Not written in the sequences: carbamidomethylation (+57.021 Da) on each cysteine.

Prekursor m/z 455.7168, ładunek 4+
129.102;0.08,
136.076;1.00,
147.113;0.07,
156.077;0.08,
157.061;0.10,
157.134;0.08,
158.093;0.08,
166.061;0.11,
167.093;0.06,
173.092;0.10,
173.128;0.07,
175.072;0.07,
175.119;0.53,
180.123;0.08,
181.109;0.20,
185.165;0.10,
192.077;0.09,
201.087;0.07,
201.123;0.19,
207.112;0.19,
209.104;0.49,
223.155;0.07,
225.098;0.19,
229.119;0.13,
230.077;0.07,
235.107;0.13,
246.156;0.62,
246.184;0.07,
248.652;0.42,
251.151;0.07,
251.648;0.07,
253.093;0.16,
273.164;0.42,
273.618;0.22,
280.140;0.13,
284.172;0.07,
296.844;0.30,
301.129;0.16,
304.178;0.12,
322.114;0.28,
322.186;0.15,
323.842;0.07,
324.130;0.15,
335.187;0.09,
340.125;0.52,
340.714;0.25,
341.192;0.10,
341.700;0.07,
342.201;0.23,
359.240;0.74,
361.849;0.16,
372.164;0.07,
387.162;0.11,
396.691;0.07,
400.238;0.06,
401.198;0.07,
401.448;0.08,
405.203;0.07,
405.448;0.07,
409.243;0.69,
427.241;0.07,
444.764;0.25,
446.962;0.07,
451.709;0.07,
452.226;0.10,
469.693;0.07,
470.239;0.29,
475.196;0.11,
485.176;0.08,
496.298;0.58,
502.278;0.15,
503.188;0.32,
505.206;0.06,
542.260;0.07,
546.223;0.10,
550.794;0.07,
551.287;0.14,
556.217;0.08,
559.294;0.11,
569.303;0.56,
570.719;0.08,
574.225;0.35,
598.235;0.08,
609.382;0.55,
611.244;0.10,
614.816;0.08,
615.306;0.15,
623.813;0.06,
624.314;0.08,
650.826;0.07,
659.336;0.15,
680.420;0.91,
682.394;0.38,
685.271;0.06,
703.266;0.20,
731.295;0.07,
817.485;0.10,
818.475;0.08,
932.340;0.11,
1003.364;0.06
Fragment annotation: 175.119 -> y1 | 246.156 -> y2 | 359.240 -> y3 | 180.123 -> y3^2 | 496.298 -> y4 | 248.652 -> y4^2 | 609.382 -> y5 | 680.420 -> y6 | 340.714 -> y6^2 | 817.485 -> y7 | 409.243 -> y7^2 | 273.164 -> y7^3 | 444.764 -> y8^2 | 296.844 -> y8^3 | 502.278 -> y9^2 | 335.187 -> y9^3 | 559.294 -> y10^2 | 623.813 -> y11^2 | 659.336 -> y12^2 | 405.203 -> y14^4 | 340.125 -> b3 | 503.188 -> b4 | 574.225 -> b5 | 703.266 -> b6 | 932.340 -> b8 | 570.719 -> b10^2 | 158.093 -> y1-NH3 | 614.816 -> y11-H2O^2 | 615.306 -> y11-NH3^2 | 650.826 -> y12-NH3^2 | 322.114 -> b3-H2O | 485.176 -> b4-H2O | 556.217 -> b5-H2O | 175.072 -> a2 | 475.196 -> a4 | 173.092 -> AE-CO internal | 181.109 -> AH-CO internal | 201.087 -> AE internal | 207.112 -> YA-CO internal | 209.104 -> AH internal | 223.155 -> LH-CO internal | 225.098 -> DH-CO internal | 230.077 -> ND internal | 235.107 -> YA internal | 251.151 -> LH internal | 253.093 -> DH internal | 280.140 -> AHA internal | 301.129 -> HY internal | 322.186 -> HAL internal | 324.130 -> DAH internal | 372.164 -> HYA internal | 136.076 -> immonium Y | 624.314 -> y11^2 iso1
Leading candidate: SDHYAENDAHALHLAR - 0.99
Calculated mass: 1818.8398 Da; Precursor mass error: -0.9 ppm; Matched intensity: 71%; Bond coverage: 14 of 15; Protein match: Propionyl CoA carboxylase beta subunit (lpg1827, Q5ZUH1); Location: 245-260; Organism: Legionella pneumophila; Measured neutral mass: 1818.838 Da; Peptide ends: one end was not made by the enzyme

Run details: The study's record names Legionella pneumophila subsp. pneumophila and Legionella pneumophila subsp. pneumophila str. Philadelphia 1. StrepXT affinity purification, SDS-PAGE, gel band excision, digestion, LC-MS/MS on Orbitrap Exploris 240. Conditions of this sample: strain: Philadelphia 1 (ATCC 33152); extract: StrepXT affinity purification, SDS-PAGE gel band. Enzyme: trypsin. The instrument in this experiment was Orbitrap Exploris 240.